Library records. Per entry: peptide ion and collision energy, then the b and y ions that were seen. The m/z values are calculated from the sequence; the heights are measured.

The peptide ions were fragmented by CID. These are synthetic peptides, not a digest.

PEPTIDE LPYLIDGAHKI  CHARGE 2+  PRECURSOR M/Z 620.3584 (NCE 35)
m/z 211.144 intensidad 3 (b2) / m/z 260.197 intensidad 6 (y2) / m/z 263.161 intensidad 1 (y5²⁺) / m/z 320.674 intensidad 1 (y6²⁺) / m/z 374.207 intensidad 19 (b3)
m/z 377.216 intensidad 1 (y7²⁺) / m/z 397.256 intensidad 5 (y3) / m/z 468.293 intensidad 1 (y4) / m/z 487.292 intensidad 17 (b4) / m/z 490.764 intensidad 3 (b9²⁺)
m/z 515.290 intensidad 16 (y9²⁺) / m/z 525.314 intensidad 21 (y5) / m/z 554.811 intensidad 100 (b10²⁺) / m/z 563.816 intensidad 87 (y10²⁺) / m/z 600.376 intensidad 9 (b5)
m/z 640.341 intensidad 16 (y6) / m/z 715.403 intensidad 18 (b6) / m/z 753.425 intensidad 22 (y7) / m/z 772.424 intensidad 1 (b7) / m/z 843.461 intensidad 2 (b8)
m/z 866.509 intensidad 14 (y8) / m/z 980.520 intensidad 11 (b9) / m/z 1029.573 intensidad 15 (y9) / m/z 1108.615 intensidad 1 (b10) / m/z 1126.625 intensidad 2 (y10)

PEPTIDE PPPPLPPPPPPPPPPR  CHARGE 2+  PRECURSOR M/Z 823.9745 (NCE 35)
m/z 272.172 intensidad 1 (y2) / m/z 292.166 intensidad 1 (b3) / m/z 369.224 intensidad 1 (y3) / m/z 389.218 intensidad 1 (b4) / m/z 427.748 intensidad 2 (y8²⁺)
m/z 466.277 intensidad 1 (y4) / m/z 476.274 intensidad 8 (y9²⁺) / m/z 502.302 intensidad 7 (b5) / m/z 524.801 intensidad 4 (y10²⁺) / m/z 563.330 intensidad 1 (y5)
m/z 573.327 intensidad 18 (y11²⁺) / m/z 599.355 intensidad 1 (b6) / m/z 629.869 intensidad 1 (y12²⁺) / m/z 660.383 intensidad 1 (y6) / m/z 678.395 intensidad 1 (y13²⁺)
m/z 696.408 intensidad 1 (b7) / m/z 726.922 intensidad 100 (y14²⁺) / m/z 757.436 intensidad 2 (y7) / m/z 775.448 intensidad 22 (y15²⁺) / m/z 793.461 intensidad 1 (b8)
m/z 854.488 intensidad 2 (y8) / m/z 890.513 intensidad 1 (b9) / m/z 951.541 intensidad 4 (y9) / m/z 987.566 intensidad 1 (b10) / m/z 1048.594 intensidad 7 (y10)
m/z 1084.619 intensidad 1 (b11) / m/z 1145.647 intensidad 25 (y11) / m/z 1181.672 intensidad 1 (b12) / m/z 1258.731 intensidad 1 (y12) / m/z 1278.724 intensidad 1 (b13)
m/z 1355.783 intensidad 2 (y13) / m/z 1375.777 intensidad 1 (b14) / m/z 1452.836 intensidad 4 (y14) / m/z 1472.830 intensidad 1 (b15) / m/z 1549.889 intensidad 1 (y15)

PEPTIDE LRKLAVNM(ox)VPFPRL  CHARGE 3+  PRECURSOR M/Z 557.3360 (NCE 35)
m/z 256.189 intensidad 1 (b4²⁺) / m/z 270.192 intensidad 3 (b2) / m/z 288.203 intensidad 1 (y2) / m/z 291.708 intensidad 1 (b5²⁺) / m/z 315.192 intensidad 6 (y5²⁺)
m/z 341.242 intensidad 1 (b6²⁺) / m/z 364.726 intensidad 1 (y6²⁺) / m/z 385.256 intensidad 6 (y3) / m/z 398.264 intensidad 2 (b7²⁺) / m/z 398.287 intensidad 2 (b3)
m/z 438.244 intensidad 1 (y7²⁺) / m/z 471.781 intensidad 12 (b8²⁺) / m/z 495.266 intensidad 4 (y8²⁺) / m/z 511.371 intensidad 1 (b4) / m/z 521.315 intensidad 30 (b9²⁺)
m/z 532.324 intensidad 3 (y4) / m/z 544.800 intensidad 1 (y9²⁺) / m/z 580.318 intensidad 1 (y10²⁺) / m/z 582.409 intensidad 2 (b5) / m/z 629.377 intensidad 100 (y5)
m/z 643.376 intensidad 6 (b11²⁺) / m/z 681.477 intensidad 7 (b6) / m/z 700.908 intensidad 1 (y12²⁺) / m/z 728.445 intensidad 7 (y6) / m/z 769.953 intensidad 1 (b13²⁺)
m/z 795.520 intensidad 3 (b7) / m/z 875.481 intensidad 1 (y7) / m/z 942.555 intensidad 1 (b8) / m/z 989.524 intensidad 1 (y8) / m/z 1041.624 intensidad 4 (b9)

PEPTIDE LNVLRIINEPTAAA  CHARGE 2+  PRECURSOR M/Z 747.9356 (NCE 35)
m/z 228.134 intensidad 1 (b2) / m/z 232.129 intensidad 1 (y3) / m/z 327.203 intensidad 2 (b3) / m/z 333.177 intensidad 1 (y4) / m/z 430.230 intensidad 26 (y5)
m/z 440.287 intensidad 1 (b4) / m/z 528.296 intensidad 1 (y10²⁺) / m/z 533.324 intensidad 1 (b9²⁺) / m/z 559.272 intensidad 7 (y6) / m/z 581.851 intensidad 4 (b10²⁺)
m/z 596.388 intensidad 7 (b5) / m/z 632.375 intensidad 8 (b11²⁺) / m/z 634.372 intensidad 1 (y12²⁺) / m/z 667.893 intensidad 37 (b12²⁺) / m/z 673.315 intensidad 16 (y7)
m/z 691.394 intensidad 1 (y13²⁺) / m/z 703.412 intensidad 100 (b13²⁺) / m/z 709.472 intensidad 6 (b6) / m/z 786.399 intensidad 4 (y8) / m/z 822.556 intensidad 23 (b7)
m/z 899.483 intensidad 4 (y9) / m/z 936.599 intensidad 17 (b8) / m/z 1055.584 intensidad 2 (y10) / m/z 1065.641 intensidad 49 (b9) / m/z 1162.694 intensidad 2 (b10)
m/z 1168.668 intensidad 3 (y11) / m/z 1263.742 intensidad 2 (b11) / m/z 1267.737 intensidad 1 (y12) / m/z 1334.779 intensidad 1 (b12) / m/z 1381.780 intensidad 1 (y13)

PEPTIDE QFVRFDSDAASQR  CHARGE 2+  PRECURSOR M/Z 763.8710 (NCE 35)
m/z 276.134 intensidad 1 (b2) / m/z 303.178 intensidad 1 (y2) / m/z 324.159 intensidad 1 (y6²⁺) / m/z 375.203 intensidad 1 (b3) / m/z 390.210 intensidad 2 (y3)
m/z 397.203 intensidad 1 (b6²⁺) / m/z 425.188 intensidad 1 (y8²⁺) / m/z 461.247 intensidad 3 (y4) / m/z 498.233 intensidad 2 (b8²⁺) / m/z 531.304 intensidad 3 (b4)
m/z 532.284 intensidad 100 (y5) / m/z 569.270 intensidad 1 (b10²⁺) / m/z 576.773 intensidad 1 (y10²⁺) / m/z 626.307 intensidad 2 (y11²⁺) / m/z 647.311 intensidad 3 (y6)
m/z 676.815 intensidad 1 (b12²⁺) / m/z 678.372 intensidad 2 (b5) / m/z 699.842 intensidad 3 (y12²⁺) / m/z 734.343 intensidad 53 (y7) / m/z 793.399 intensidad 48 (b6)
m/z 849.370 intensidad 9 (y8) / m/z 880.431 intensidad 2 (b7) / m/z 995.458 intensidad 81 (b8) / m/z 996.438 intensidad 51 (y9) / m/z 1066.495 intensidad 3 (b9)
m/z 1137.532 intensidad 7 (b10) / m/z 1152.539 intensidad 1 (y10) / m/z 1224.564 intensidad 3 (b11) / m/z 1251.608 intensidad 1 (y11) / m/z 1352.623 intensidad 6 (b12)
m/z 1398.676 intensidad 1 (y12)

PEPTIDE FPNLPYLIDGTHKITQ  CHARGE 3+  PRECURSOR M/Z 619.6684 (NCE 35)
m/z 245.128 intensidad 9 (b2) / m/z 245.155 intensidad 9 (y4²⁺) / m/z 248.124 intensidad 9 (y2) / m/z 313.685 intensidad 6 (y5²⁺) / m/z 359.171 intensidad 10 (b3)
m/z 361.208 intensidad 2 (y3) / m/z 364.208 intensidad 2 (y6²⁺) / m/z 392.719 intensidad 31 (y7²⁺) / m/z 450.233 intensidad 22 (y8²⁺) / m/z 472.255 intensidad 26 (b4)
m/z 489.303 intensidad 9 (y4) / m/z 506.775 intensidad 14 (y9²⁺) / m/z 563.317 intensidad 5 (y10²⁺) / m/z 569.308 intensidad 3 (b5) / m/z 626.362 intensidad 7 (y5)
m/z 644.848 intensidad 3 (y11²⁺) / m/z 684.851 intensidad 21 (b12²⁺) / m/z 693.375 intensidad 100 (y12²⁺) / m/z 727.410 intensidad 5 (y6) / m/z 732.372 intensidad 17 (b6)
m/z 748.898 intensidad 6 (b13²⁺) / m/z 749.917 intensidad 20 (y13²⁺) / m/z 784.431 intensidad 14 (y7) / m/z 805.440 intensidad 24 (b14²⁺) / m/z 806.938 intensidad 64 (y14²⁺)
m/z 845.456 intensidad 28 (b7) / m/z 855.465 intensidad 50 (y15²⁺) / m/z 855.964 intensidad 50 (b15²⁺) / m/z 899.458 intensidad 32 (y8) / m/z 958.540 intensidad 8 (b8)
m/z 1012.542 intensidad 6 (y9) / m/z 1073.567 intensidad 11 (b9) / m/z 1125.626 intensidad 1 (y10) / m/z 1130.588 intensidad 1 (b10) / m/z 1231.636 intensidad 1 (b11)
m/z 1288.690 intensidad 1 (y11) / m/z 1368.695 intensidad 1 (b12) / m/z 1385.742 intensidad 2 (y12) / m/z 1496.790 intensidad 1 (b13) / m/z 1609.874 intensidad 1 (b14)

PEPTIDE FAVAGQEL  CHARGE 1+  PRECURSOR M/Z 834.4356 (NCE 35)
m/z 261.145 intensidad 2 (y2) / m/z 318.181 intensidad 3 (b3) / m/z 389.203 intensidad 8 (y3) / m/z 389.218 intensidad 8 (b4) / m/z 446.225 intensidad 8 (y4)
m/z 446.240 intensidad 8 (b5) / m/z 517.262 intensidad 30 (y5) / m/z 574.298 intensidad 40 (b6) / m/z 616.330 intensidad 25 (y6) / m/z 687.367 intensidad 4 (y7)
m/z 703.341 intensidad 100 (b7)

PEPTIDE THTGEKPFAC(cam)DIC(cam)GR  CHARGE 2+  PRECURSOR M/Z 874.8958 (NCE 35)
m/z 340.162 intensidad 7 (b3) / m/z 392.171 intensidad 5 (y3) / m/z 397.183 intensidad 2 (b4) / m/z 426.179 intensidad 2 (y7²⁺) / m/z 449.725 intensidad 1 (b8²⁺)
m/z 485.243 intensidad 1 (b9²⁺) / m/z 505.255 intensidad 24 (y4) / m/z 526.226 intensidad 14 (b5) / m/z 548.239 intensidad 1 (y9²⁺) / m/z 565.258 intensidad 2 (b10²⁺)
m/z 612.287 intensidad 2 (y10²⁺) / m/z 620.282 intensidad 4 (y5) / m/z 622.772 intensidad 4 (b11²⁺) / m/z 654.321 intensidad 14 (b6) / m/z 679.314 intensidad 7 (b12²⁺)
m/z 705.319 intensidad 12 (y12²⁺) / m/z 751.373 intensidad 4 (b7) / m/z 755.842 intensidad 28 (y13²⁺) / m/z 759.329 intensidad 4 (b13²⁺) / m/z 780.313 intensidad 5 (y6)
m/z 824.372 intensidad 7 (y14²⁺) / m/z 851.350 intensidad 11 (y7) / m/z 898.442 intensidad 3 (b8) / m/z 969.479 intensidad 3 (b9) / m/z 998.418 intensidad 6 (y8)
m/z 1095.471 intensidad 100 (y9) / m/z 1129.510 intensidad 1 (b10) / m/z 1223.566 intensidad 17 (y10) / m/z 1244.536 intensidad 15 (b11) / m/z 1352.609 intensidad 2 (y11)
m/z 1357.620 intensidad 1 (b12) / m/z 1409.630 intensidad 17 (y12) / m/z 1510.678 intensidad 8 (y13)

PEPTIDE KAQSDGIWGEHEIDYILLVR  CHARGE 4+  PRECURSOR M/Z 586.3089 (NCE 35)
m/z 175.119 intensidad 6 (y1) / m/z 194.139 intensidad 1 (y3²⁺) / m/z 200.139 intensidad 1 (b2) / m/z 208.119 intensidad 1 (b4²⁺) / m/z 250.681 intensidad 8 (y4²⁺)
m/z 274.187 intensidad 13 (y2) / m/z 294.143 intensidad 1 (b6²⁺) / m/z 307.223 intensidad 2 (y5²⁺) / m/z 328.198 intensidad 6 (b3) / m/z 387.271 intensidad 39 (y3)
m/z 415.230 intensidad 4 (b4) / m/z 424.243 intensidad 2 (y10³⁺) / m/z 443.725 intensidad 5 (b8²⁺) / m/z 446.269 intensidad 2 (y7²⁺) / m/z 467.258 intensidad 3 (y11³⁺)
m/z 472.235 intensidad 9 (b9²⁺) / m/z 484.569 intensidad 3 (b13³⁺) / m/z 486.265 intensidad 5 (y12³⁺) / m/z 500.355 intensidad 66 (y4) / m/z 522.911 intensidad 6 (b14³⁺)
m/z 530.257 intensidad 7 (b5) / m/z 536.757 intensidad 13 (b10²⁺) / m/z 548.291 intensidad 14 (y13³⁺) / m/z 567.332 intensidad 51 (y9²⁺) / m/z 577.265 intensidad 67 (b15³⁺)
m/z 585.986 intensidad 1 (y14³⁺) / m/z 587.278 intensidad 1 (b6) / m/z 613.440 intensidad 10 (y5) / m/z 614.960 intensidad 12 (b16³⁺) / m/z 635.861 intensidad 6 (y10²⁺)
m/z 643.335 intensidad 4 (y16³⁺) / m/z 652.655 intensidad 66 (b17³⁺) / m/z 672.346 intensidad 7 (y17³⁺) / m/z 690.349 intensidad 32 (b18³⁺) / m/z 700.362 intensidad 14 (b7)
m/z 700.383 intensidad 14 (y11²⁺) / m/z 723.372 intensidad 7 (b19³⁺) / m/z 726.349 intensidad 12 (b13²⁺) / m/z 728.893 intensidad 10 (y12²⁺) / m/z 738.711 intensidad 25 (y19³⁺)
m/z 776.503 intensidad 5 (y6) / m/z 783.863 intensidad 29 (b14²⁺) / m/z 821.933 intensidad 16 (y13²⁺) / m/z 865.394 intensidad 100 (b15²⁺) / m/z 878.475 intensidad 2 (y14²⁺)
m/z 886.442 intensidad 2 (b8) / m/z 891.530 intensidad 3 (y7) / m/z 921.936 intensidad 58 (b16²⁺) / m/z 943.463 intensidad 2 (b9) / m/z 964.499 intensidad 1 (y16²⁺)
m/z 978.479 intensidad 11 (b17²⁺) / m/z 1004.614 intensidad 1 (y8) / m/z 1072.045 intensidad 1 (y18²⁺) / m/z 1072.506 intensidad 1 (b10) / m/z 1133.656 intensidad 1 (y9)